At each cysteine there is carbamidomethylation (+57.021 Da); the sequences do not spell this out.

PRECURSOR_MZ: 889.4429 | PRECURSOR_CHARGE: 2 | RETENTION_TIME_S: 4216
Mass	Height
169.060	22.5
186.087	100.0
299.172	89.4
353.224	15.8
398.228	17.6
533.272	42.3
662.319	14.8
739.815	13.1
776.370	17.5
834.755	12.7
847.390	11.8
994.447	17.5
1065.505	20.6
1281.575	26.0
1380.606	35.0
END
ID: ANLVVSEAFANEGPTMK (secure)
PTMs: none
Calculated mass: 1776.8716 Da
Cleavages seen: 9 of 16
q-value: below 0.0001
From protein: Large ribosomal subunit protein uL22 (rplV, P61182)
Peaks accounted for:
b2-NH3: 169.060
b2: 186.087
b3: 299.172
y5: 533.272
y6: 662.319
y7: 776.370
y8: 847.390
y9: 994.447
y10: 1065.505
y12: 1281.575

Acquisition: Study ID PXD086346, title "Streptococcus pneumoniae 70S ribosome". The sample was obtained from Streptococcus pneumoniae TIGR4. The protease here was trypsin. Instrument = Q Exactive HF.